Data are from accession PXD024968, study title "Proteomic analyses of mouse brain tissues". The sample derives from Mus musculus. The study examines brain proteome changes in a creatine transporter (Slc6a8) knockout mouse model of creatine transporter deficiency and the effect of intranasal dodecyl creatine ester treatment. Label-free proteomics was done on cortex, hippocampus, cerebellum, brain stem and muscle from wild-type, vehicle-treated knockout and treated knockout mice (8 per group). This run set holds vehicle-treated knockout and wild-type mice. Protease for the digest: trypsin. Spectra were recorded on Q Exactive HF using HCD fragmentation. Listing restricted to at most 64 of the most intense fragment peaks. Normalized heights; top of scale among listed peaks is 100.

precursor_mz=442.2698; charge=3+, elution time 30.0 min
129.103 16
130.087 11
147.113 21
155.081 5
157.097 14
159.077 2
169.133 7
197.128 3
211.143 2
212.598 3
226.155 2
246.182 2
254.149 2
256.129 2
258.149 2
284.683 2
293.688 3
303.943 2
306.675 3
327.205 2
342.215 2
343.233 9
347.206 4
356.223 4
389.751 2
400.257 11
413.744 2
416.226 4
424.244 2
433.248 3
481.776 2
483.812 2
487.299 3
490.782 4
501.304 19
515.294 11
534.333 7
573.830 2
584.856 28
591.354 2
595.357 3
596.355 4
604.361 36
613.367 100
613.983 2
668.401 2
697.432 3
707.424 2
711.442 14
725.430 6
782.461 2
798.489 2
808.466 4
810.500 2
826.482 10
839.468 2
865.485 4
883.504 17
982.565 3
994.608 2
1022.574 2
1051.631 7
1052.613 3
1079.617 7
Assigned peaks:
129.103	a2
130.087	y1-NH3
147.113	y1
155.081	internal GP
157.097	b2
159.077	internal GT
169.133	internal VP-CO
197.128	internal VP
211.143	internal PL
246.182	y2
254.149	internal GPV
256.129	internal TGP
258.149	b3
343.233	y3
347.206	b7-H2O 2+
356.223	y7 2+
400.257	y4
416.226	internal GTTR
483.812	y9 2+
487.299	a5
501.304	y5
515.294	b5
534.333	y10 2+
584.856	y11 2+
596.355	b6-H2O
604.361	y12-H2O 2+
613.367	y12 2+
711.442	y7
810.500	y8
982.565	b10
1051.631	a11
1079.617	b11
Peptide candidates: {"VGTTRVPLTGPVK": "99%"}
Molecular formula: C59H105N17O17 | Theoretical neutral mass: 1323.7874 Da | Error: +0.1 ppm | Share of listed intensity explained: 77% | Cleavages seen: 11 of 12 | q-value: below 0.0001 | Protein: Sarcoplasmic/endoplasmic reticulum calcium ATPase 1 (Atp2a1, Q8R429) | Residues: 530-542 | Organism: Mus musculus | Residues the ladder does not order: P7-L8